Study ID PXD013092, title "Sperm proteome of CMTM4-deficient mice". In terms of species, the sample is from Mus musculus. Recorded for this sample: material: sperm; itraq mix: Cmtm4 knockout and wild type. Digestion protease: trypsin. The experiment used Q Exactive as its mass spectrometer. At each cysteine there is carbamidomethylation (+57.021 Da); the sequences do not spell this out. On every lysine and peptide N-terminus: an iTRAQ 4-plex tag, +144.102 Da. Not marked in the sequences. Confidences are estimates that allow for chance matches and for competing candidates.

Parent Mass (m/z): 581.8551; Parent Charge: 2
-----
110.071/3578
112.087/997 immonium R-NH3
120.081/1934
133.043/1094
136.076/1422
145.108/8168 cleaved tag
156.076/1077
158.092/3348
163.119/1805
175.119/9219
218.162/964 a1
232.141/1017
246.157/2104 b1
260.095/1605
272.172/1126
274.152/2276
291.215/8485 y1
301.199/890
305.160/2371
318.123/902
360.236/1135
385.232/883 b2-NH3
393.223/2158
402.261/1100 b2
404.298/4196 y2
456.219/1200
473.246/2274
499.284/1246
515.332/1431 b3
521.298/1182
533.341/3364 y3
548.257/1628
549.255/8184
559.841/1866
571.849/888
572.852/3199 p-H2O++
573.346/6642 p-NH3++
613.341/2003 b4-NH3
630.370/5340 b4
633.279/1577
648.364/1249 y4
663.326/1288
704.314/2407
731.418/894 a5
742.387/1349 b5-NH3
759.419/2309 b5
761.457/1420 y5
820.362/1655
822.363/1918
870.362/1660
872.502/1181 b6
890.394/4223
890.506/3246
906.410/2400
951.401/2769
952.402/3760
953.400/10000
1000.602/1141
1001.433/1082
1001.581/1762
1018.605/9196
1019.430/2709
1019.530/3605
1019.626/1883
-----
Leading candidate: TRLDELK
Match confidence: probable
Alternatives: TRVEELK (outside chance)
Another sequence also explains some of the peaks.
Modifications: only the fixed ones; Molecular formula: C45[13C]6H91N13[15N]2O15; Calculated mass: 1161.6961 Da; Intensity explained: 34%; Bonds covered: 6 of 6; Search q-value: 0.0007; From protein: Nucleobindin-2 (Nucb2, P81117); Organism: Mus musculus; Neutral mass: 1161.696 Da; Residues whose order the peaks leave open: none